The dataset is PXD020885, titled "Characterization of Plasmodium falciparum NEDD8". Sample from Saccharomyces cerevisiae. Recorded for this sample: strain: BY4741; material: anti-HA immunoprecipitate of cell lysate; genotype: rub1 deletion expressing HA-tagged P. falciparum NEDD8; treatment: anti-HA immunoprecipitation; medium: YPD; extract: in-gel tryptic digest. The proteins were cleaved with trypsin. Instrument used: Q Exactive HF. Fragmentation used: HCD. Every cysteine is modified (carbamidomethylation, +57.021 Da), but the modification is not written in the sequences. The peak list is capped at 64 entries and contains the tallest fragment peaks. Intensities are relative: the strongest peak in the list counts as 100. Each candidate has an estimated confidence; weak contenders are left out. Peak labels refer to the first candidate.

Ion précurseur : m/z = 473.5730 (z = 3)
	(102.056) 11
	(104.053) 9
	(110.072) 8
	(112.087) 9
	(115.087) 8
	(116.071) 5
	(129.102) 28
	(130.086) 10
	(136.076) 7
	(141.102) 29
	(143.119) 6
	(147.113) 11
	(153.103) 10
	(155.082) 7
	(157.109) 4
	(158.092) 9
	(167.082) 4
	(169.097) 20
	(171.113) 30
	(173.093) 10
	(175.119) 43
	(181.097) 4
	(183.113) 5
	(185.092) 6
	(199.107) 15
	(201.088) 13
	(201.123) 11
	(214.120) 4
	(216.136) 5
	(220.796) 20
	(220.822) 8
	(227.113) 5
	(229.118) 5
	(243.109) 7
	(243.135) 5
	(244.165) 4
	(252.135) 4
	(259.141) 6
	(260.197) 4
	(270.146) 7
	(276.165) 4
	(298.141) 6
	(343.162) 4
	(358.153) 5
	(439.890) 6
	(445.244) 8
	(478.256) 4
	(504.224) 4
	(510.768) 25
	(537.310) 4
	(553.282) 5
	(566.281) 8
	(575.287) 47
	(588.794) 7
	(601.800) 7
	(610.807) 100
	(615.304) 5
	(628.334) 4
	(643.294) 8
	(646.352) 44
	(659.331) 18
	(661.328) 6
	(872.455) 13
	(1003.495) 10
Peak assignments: 102.056 (imm(E)) | 104.053 (imm(M)) | 112.087 (imm(R-NH3)) | 141.102 (int. PA-CO) | 155.082 (int. AT-H2O) | 157.109 (y1-H2O) | 158.092 (y1-NH3) | 169.097 (int. PA) | 171.113 (a2) | 173.093 (int. AT) | 175.119 (y1) | 181.097 (b2-H2O) | 199.107 (b2) | 201.088 (int. AE) | 252.135 (b3-H2O) | 259.141 (y2-NH3) | 270.146 (b3) | 276.165 (y2) | 298.141 (int. PAE) | 439.890 (y12(3+)) | 445.244 (y8(2+)) | 478.256 (y4) | 504.224 (int. EMSR) | 510.768 (y9(2+)) | 566.281 (y10-H2O(2+)) | 575.287 (y10(2+)) | 601.800 (y11-H2O(2+)) | 610.807 (y11(2+)) | 628.334 (y6-H2O) | 646.352 (y6) | 659.331 (y12(2+)) | 872.455 (y8-NH3) | 1003.495 (y9-NH3)
Proposed sequence: TPAEMSRPATTTR
ID confidence: 0.99
Modified residues: none
Calculated mass: 1417.6984 Da
Share of listed intensity explained: 70%
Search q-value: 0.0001
Source protein: Fatty acid synthase subunit alpha (FAS2, P19097)
Residues: 1361-1373
Protein's organism: Saccharomyces cerevisiae
Order not shown by the fragments: S6-R7, P8-A9